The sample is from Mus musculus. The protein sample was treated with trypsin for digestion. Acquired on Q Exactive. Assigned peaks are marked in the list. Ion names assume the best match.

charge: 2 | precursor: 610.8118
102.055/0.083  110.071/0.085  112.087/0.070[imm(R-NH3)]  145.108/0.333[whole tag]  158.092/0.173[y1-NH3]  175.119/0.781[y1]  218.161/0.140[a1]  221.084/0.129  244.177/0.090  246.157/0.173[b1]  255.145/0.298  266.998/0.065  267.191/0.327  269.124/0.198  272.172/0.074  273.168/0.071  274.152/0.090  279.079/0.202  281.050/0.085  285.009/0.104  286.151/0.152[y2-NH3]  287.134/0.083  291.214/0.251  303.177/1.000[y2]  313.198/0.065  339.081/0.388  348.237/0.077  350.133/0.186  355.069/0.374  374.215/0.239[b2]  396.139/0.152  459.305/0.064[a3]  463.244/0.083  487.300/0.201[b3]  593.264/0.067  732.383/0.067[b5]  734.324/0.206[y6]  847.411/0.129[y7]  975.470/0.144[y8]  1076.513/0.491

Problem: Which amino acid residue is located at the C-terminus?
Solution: It is arginine (R).

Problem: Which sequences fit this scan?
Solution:
1) (itraq4)-TQIMNADQR 99%

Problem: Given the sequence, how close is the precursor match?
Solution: The theoretical value, m/z 610.8123, yields a relative error of -0.9 ppm.

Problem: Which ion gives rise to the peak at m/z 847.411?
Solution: What appears at m/z 847.411 is y7, namely the last 7 residues (IMNADQR), charge 1+.

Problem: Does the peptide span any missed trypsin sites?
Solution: No missed sites.